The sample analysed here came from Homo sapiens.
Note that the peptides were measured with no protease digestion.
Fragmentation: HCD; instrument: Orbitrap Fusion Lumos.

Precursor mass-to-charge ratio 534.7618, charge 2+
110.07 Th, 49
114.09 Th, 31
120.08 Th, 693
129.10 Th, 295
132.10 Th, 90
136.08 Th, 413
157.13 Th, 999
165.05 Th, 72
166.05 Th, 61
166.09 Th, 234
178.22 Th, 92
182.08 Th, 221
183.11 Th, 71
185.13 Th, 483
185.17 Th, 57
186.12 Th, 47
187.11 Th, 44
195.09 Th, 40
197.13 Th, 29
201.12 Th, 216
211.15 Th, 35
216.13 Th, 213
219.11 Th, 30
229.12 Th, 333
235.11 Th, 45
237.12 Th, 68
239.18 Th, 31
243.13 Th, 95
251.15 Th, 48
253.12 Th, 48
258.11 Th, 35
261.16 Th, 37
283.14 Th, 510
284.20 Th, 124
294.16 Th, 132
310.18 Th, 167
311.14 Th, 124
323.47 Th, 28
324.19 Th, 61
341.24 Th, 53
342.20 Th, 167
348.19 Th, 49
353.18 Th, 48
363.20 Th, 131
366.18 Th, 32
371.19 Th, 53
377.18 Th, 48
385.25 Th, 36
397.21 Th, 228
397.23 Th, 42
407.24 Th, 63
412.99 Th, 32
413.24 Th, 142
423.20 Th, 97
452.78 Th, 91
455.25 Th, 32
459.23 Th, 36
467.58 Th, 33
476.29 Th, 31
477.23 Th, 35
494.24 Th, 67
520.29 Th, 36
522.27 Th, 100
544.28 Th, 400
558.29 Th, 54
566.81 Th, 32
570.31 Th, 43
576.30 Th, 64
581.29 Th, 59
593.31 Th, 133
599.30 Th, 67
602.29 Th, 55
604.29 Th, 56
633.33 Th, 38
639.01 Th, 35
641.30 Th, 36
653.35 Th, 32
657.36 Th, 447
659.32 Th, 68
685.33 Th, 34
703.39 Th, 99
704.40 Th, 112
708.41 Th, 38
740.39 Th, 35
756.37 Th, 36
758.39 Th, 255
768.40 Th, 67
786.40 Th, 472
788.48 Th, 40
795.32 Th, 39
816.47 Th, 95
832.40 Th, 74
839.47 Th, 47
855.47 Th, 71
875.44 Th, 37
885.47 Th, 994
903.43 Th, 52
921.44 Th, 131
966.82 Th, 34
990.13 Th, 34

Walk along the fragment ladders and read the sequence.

Converting the precursor at m/z 534.7618 (2+) to neutral mass gives 1067.509 Da.

Reading from the C-terminal end, the y series starts at water plus a proton (19.018):
y1 166.09: +147.07 = F
y2 237.12: +71.03 = A
y? 602.29: +365.17 = an open gap
y? 659.32: +57.03 = G
y? 758.39: +99.07 = V
y? 921.44: +163.05 = Y
Between the last y ion and the whole peptide (MH+): 147.08 = F

Reading from the N-terminal end, the b series starts at a proton (1.007):
b2 311.14: +310.13 = a mass that would fit F + Y
b? 604.29: +293.15 = a mass that would fit H + R
b? 832.40: +228.11 = a mass that would fit D + L/I, or E + V, or M + P
b? 903.43: +71.03 = A
The whole peptide (MH+ - H2O) lies 147.08 above the last b ion, matching F

From b 604.29, y 602.29 and the neutral mass: 137.06 = H

From these steps alone: FYVGH{228.11}AF.

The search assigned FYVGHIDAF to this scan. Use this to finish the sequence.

The gap of 228.11 is ID, calculated 228.111.
Total: 1067.508 Da calculated, 1067.509 Da from the precursor.

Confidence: 0.99
Explained peaks:
110.07: imm. H
120.08: imm. F
136.08: imm. Y
166.09: y1
219.11: y2-H2O
237.12: y2
283.14: a2
294.16: int(VGH)
311.14: b2
366.18: int(HID)
407.24: int(VGHI)
423.20: int(GHID)
602.29: y5
604.29: b5
641.30: y6-H2O
659.32: y6
758.39: y7
832.40: b7
875.44: a8
903.43: b8
921.44: y8
Apparently also in the isolation window: AIVEIFSKY, charge 2, m/z 535.30; its peaks: y1 182.08, b2 185.13, b3 284.20, y2 310.18, y3 397.21, b4 413.24, y4 544.28, y5 657.36, y6 786.40, y7 885.47